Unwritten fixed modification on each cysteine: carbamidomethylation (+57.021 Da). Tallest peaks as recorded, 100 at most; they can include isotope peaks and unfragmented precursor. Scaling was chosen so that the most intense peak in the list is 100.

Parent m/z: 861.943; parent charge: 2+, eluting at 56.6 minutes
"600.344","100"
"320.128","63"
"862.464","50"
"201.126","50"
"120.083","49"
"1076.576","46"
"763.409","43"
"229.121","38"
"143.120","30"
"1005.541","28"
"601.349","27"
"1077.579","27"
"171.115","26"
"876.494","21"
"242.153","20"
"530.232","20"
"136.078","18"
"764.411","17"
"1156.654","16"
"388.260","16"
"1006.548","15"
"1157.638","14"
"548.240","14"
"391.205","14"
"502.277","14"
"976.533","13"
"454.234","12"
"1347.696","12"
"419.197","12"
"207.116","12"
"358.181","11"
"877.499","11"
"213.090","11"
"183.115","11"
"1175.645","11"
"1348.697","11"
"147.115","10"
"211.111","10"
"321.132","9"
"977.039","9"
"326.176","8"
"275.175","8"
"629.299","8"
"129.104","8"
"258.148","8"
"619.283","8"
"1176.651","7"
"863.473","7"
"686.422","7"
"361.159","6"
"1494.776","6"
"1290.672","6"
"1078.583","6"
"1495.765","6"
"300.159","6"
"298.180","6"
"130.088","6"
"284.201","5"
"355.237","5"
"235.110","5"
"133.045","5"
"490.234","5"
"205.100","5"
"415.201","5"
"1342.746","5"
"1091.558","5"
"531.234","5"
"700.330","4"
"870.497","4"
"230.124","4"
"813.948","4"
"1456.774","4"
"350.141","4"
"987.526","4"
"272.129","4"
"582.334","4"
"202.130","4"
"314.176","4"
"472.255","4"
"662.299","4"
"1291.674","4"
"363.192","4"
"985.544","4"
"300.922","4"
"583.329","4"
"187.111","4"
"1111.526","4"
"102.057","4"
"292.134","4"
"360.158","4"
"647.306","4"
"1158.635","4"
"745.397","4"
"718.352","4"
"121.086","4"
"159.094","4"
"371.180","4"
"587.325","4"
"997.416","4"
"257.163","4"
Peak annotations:
- y1 +K, 147.12
- y2 +Q, 275.18
- y3 +L, 388.26
- y5 +PD, 600.34
- y6 +Y, 763.41
- y7 +L, 876.49
- y8 +E, 1005.54
- y9 +A, 1076.58
- y10 +V, 1175.65
- y11 +D, 1290.67
- y12 +G, 1347.70
- y13 +F, 1494.78
- b2 +EV, 229.12
- b5 +FGD, 548.24
- b6 +V, 647.31
- b7 +A, 718.35
- y1-H2O, 129.10
- y1-NH3, 130.09
- y2-H2O, 257.16
- y2-NH3, 258.15
- y5-H2O, 582.33
- y6-H2O, 745.40
- y8-H2O, 987.53
- y10-H2O, 1157.64
- b2-H2O, 211.11
- b3-H2O, 358.18
- b4-H2O, 415.20
- b5-H2O, 530.23
- b6-H2O, 629.30
- a1, 102.06
- a2, 201.13
- int. VA-CO, 143.12
- int. VA, 171.12
- int. FG, 205.10
- int. PD, 213.09
- int. LQ, 242.15
- int. GDV, 272.13
- int. VAE, 300.16
- int. AEL, 314.18
- int. FGD, 320.13
- int. PDL, 326.18
- int. VFGD, 419.20
- int. PDLQ, 454.23
- Imm-F, 120.08
- Imm-Y, 136.08
- Imm-F M+1, 121.09
- a2 M+1, 202.13
- b2 M+1, 230.12
- int. FGD M+1, 321.13
- b5-H2O M+1, 531.23
- y5 M+1, 601.35
- y6 M+1, 764.41
- y7 M+1, 877.50
- y8 M+1, 1006.55
- y9 M+1, 1077.58
- y9 M+2, 1078.58
- y10-H2O M+1, 1158.64
- y10 M+1, 1176.65
- y11 M+1, 1291.67
- y12 M+1, 1348.70
What it could be:
1. EVFGDVAELYPDLQK | almost certain
Modifications: none
Theoretical neutral mass: 1721.8512 Da
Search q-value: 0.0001
Protein: Arginine deiminase family protein (RAK27_03465, A0AAW9K1S5)
Residues: 50-64
Neutral mass: 1721.871 Da
Order not shown by the fragments: E1-V2, P11-D12

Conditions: The sample: material: bacterial cells; medium: meat simulation medium; time: exponential growth phase. Proteolysis: trypsin. Recorded with HCD fragmentation (instrument: Q Exactive HF-X).